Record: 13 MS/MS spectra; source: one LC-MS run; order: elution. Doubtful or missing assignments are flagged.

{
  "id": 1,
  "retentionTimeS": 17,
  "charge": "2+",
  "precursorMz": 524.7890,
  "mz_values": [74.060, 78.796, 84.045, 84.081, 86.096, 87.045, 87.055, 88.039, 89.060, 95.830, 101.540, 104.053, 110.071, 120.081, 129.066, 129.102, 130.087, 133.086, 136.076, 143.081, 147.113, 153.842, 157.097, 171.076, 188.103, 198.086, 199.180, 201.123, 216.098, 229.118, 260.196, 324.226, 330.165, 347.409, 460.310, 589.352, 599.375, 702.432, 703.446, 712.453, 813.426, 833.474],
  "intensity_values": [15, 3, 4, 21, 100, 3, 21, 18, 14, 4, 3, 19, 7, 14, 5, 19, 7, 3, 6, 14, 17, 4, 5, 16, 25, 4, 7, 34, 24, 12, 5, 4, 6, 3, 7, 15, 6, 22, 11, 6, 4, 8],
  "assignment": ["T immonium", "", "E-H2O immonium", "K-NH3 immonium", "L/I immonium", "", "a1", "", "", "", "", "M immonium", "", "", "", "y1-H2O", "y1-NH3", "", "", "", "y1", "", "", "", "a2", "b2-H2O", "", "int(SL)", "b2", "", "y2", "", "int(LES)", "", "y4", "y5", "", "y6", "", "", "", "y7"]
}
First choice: NTMLESLLK (prob. 0.98)
Residues whose order the peaks leave open: N1-T2, S6-L7

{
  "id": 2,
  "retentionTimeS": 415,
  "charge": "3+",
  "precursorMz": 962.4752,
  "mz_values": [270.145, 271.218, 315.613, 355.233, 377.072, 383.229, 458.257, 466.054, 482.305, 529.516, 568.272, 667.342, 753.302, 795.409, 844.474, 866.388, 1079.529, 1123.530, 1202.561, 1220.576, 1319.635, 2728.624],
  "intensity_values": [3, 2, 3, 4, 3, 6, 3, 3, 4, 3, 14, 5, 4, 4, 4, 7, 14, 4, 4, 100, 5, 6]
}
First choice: unidentified

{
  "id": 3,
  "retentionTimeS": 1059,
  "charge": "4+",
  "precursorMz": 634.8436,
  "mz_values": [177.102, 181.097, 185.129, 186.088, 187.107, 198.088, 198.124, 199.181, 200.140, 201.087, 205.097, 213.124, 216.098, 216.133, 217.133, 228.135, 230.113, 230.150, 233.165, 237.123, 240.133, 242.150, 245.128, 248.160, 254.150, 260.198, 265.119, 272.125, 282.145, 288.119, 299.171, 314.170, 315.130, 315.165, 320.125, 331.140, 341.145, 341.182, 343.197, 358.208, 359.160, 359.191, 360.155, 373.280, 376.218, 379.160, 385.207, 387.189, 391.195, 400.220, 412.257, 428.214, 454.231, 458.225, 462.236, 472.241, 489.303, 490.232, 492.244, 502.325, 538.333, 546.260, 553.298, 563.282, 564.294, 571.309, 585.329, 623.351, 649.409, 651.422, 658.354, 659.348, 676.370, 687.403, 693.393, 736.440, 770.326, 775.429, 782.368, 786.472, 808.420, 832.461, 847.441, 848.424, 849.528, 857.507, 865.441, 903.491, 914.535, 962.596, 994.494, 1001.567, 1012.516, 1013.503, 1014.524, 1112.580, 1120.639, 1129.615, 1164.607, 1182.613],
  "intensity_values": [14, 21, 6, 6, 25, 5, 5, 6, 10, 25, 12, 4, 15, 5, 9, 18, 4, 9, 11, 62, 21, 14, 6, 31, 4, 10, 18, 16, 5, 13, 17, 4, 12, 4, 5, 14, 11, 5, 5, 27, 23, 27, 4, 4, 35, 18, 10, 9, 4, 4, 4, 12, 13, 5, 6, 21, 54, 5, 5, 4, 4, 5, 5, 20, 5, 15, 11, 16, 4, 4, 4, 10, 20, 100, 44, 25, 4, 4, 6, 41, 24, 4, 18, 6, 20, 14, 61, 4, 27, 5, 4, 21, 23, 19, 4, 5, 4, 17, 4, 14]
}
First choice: unknown
Several fragments fit a peptide of similar m/z: TYNIAIVGASGAVGQELIK (3+, m/z 635.35): y2 260.198, b2 265.119, y3 373.280, b3 379.160, b4 492.244, y4 502.325, b5 563.282, b6 676.370, y6 687.403, y7 786.472, b8 832.461, y8 857.507, b9 903.491, y9 914.535, y10 1001.567, y12 1129.615

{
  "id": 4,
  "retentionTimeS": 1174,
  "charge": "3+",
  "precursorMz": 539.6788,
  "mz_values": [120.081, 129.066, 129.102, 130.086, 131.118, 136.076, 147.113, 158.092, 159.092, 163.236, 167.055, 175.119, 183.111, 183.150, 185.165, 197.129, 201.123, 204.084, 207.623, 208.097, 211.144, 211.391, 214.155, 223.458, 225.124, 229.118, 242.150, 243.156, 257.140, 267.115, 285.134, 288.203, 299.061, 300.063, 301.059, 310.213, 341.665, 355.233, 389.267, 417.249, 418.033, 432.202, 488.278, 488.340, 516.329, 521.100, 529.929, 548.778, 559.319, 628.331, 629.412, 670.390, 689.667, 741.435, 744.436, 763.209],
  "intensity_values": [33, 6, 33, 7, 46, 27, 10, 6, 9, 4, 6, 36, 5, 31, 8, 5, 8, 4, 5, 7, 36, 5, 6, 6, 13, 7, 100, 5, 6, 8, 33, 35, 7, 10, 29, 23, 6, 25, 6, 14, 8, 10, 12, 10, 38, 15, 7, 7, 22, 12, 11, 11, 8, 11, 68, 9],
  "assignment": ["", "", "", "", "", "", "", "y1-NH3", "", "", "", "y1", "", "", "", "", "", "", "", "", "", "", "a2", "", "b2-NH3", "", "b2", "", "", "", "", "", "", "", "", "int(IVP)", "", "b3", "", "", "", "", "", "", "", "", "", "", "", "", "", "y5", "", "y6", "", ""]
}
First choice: LQIVPIVIAPLRER (prob. 0.70)

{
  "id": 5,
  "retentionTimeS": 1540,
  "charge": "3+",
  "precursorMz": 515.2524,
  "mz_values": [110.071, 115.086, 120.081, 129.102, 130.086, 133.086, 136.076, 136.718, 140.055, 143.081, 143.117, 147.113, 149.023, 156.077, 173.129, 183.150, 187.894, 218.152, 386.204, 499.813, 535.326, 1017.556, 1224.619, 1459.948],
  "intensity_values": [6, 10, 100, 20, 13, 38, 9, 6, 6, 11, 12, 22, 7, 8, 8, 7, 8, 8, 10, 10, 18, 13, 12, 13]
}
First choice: unknown

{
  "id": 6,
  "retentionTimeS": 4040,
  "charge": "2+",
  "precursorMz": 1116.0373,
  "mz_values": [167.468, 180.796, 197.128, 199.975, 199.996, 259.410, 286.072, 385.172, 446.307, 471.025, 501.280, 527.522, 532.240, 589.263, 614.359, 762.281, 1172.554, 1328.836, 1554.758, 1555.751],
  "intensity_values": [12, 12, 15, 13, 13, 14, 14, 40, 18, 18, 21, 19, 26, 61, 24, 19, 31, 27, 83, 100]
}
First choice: no confident match

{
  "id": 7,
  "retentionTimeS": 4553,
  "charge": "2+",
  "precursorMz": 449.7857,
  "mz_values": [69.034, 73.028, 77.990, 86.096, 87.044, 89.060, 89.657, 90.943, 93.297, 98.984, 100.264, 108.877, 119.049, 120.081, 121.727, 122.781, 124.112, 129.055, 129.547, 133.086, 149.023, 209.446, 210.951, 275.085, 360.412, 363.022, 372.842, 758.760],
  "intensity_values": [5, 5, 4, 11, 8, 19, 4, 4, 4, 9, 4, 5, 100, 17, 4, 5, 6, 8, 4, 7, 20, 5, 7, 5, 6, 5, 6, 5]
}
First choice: unidentified

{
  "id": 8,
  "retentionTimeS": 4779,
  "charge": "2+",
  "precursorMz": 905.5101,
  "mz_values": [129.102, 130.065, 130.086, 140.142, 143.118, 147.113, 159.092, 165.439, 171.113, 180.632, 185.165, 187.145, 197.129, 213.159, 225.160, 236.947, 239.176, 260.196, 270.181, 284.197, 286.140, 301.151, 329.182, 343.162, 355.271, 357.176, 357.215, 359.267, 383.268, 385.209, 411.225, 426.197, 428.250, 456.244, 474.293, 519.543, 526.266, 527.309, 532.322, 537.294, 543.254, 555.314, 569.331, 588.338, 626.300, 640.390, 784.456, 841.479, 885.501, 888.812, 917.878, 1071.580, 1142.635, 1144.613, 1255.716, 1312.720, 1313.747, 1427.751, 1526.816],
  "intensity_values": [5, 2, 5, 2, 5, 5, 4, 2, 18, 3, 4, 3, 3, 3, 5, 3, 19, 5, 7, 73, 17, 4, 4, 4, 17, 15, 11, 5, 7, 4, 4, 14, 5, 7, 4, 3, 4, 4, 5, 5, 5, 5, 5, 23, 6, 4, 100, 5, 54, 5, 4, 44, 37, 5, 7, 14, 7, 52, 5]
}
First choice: no peptide assigned

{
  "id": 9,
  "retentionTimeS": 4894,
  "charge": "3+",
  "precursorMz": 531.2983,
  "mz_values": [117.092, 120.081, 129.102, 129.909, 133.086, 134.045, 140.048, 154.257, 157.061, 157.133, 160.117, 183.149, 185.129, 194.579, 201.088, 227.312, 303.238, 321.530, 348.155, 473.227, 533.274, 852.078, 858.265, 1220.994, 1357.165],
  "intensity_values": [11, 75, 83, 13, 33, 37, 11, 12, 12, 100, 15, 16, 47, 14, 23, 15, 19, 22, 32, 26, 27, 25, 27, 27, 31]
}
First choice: unidentified

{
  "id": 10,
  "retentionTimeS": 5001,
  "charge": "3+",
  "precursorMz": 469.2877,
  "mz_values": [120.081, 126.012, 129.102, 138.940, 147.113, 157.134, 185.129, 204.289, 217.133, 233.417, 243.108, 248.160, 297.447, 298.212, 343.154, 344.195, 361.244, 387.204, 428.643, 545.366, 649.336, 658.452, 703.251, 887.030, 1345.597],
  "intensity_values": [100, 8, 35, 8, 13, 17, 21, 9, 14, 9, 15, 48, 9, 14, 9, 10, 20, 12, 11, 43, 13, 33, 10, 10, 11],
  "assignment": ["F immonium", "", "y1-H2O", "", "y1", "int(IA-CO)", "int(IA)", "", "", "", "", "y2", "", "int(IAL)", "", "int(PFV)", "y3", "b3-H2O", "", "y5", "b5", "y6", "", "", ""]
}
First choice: EKFPFVIALLTK (prob. 0.99)
Residues whose order the peaks leave open: E1-F5, A8-L9

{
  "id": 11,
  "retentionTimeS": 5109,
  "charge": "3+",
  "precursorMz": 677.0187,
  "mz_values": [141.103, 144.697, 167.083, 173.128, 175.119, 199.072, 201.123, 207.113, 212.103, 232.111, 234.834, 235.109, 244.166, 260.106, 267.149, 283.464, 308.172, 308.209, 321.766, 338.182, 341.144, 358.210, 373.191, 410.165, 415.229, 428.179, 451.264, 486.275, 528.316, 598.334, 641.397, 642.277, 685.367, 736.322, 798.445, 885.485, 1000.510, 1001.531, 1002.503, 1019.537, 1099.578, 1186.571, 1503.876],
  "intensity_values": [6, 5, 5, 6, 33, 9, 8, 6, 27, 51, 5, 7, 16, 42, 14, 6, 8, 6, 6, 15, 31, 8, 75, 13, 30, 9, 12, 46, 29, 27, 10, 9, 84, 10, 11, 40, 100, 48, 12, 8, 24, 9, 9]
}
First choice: no confident match

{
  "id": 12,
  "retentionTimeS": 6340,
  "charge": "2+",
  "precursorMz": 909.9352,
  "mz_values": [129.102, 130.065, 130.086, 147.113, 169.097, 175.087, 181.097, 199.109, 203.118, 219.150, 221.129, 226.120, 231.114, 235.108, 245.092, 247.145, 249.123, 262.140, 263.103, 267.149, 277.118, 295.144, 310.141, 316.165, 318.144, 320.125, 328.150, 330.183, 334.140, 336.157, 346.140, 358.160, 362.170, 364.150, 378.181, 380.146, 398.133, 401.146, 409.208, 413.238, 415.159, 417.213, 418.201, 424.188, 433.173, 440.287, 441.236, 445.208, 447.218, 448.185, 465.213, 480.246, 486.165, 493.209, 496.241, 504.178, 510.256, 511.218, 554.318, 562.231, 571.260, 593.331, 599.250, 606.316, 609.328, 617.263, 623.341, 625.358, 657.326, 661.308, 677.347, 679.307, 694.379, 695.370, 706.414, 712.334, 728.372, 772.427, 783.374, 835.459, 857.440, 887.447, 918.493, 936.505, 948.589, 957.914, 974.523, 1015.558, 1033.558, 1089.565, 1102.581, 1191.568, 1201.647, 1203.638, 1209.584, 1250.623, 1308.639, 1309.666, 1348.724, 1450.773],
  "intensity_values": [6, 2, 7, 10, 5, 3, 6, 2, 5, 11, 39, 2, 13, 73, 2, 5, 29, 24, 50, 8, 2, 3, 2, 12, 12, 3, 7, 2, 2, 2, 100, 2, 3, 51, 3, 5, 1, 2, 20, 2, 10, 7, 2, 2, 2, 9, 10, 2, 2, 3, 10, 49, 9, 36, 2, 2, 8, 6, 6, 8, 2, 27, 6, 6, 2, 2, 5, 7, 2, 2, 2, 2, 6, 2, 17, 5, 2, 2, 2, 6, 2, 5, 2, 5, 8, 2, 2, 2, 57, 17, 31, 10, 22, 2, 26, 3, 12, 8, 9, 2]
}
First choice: unidentified

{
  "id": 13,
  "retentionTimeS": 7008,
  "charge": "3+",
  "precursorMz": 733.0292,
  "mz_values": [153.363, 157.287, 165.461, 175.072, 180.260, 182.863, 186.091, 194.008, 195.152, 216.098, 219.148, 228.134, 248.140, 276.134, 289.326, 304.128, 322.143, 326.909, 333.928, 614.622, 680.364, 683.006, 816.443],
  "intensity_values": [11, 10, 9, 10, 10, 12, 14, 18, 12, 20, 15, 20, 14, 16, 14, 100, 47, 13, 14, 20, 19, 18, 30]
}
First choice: no confident match

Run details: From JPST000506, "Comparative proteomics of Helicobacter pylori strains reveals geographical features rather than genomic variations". Recorded for this sample: organism: Helicobacter pylori. Proteins were cut into peptides with trypsin.